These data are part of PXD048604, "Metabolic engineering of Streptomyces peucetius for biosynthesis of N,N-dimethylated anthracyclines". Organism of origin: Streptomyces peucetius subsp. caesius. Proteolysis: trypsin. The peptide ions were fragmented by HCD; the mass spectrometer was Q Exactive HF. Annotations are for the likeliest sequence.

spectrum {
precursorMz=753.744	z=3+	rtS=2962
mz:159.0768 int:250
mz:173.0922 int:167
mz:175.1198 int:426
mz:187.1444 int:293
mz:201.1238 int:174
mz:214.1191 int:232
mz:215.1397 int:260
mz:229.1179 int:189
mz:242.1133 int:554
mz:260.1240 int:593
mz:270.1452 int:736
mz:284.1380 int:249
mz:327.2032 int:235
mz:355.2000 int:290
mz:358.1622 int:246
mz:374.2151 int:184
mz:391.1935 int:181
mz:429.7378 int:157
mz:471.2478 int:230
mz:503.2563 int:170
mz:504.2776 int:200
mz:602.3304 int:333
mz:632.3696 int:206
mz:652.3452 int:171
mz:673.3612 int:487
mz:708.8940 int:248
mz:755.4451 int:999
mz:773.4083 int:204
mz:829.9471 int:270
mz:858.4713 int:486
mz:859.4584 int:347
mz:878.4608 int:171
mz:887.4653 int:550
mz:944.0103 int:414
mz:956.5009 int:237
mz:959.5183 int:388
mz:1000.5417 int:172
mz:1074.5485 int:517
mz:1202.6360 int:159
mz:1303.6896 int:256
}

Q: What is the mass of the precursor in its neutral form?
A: First m/z − 1.00728, then × 3: 2258.210 Da.

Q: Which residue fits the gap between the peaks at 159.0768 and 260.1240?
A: A difference of 101.0472 is observed; it matches threonine (T), residue mass 101.0477.

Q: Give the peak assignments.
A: y1 (175.12), y3 (391.19), y4 (504.28), y5 (632.37), y7 (858.47), y7++ (429.74), y8 (959.52), y9 (1074.55), y10 (1202.64), y11 (1303.69), y11++ (652.35), y12++ (708.89), y13++ (773.41), y14++ (829.95), y15++ (887.47), y16++ (944.01), y17++ (1000.54), b2 (159.08), b3 (260.12), b16++ (878.46), y8-H2O++ (471.25), b3-H2O (242.11), b4-H2O (355.20), TL-CO internal (187.14), LS internal (201.12), TL internal (215.14), LD internal (229.12), DLE internal (358.16)

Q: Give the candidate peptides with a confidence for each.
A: TGTLLDLELTKDTPEKLSER 99%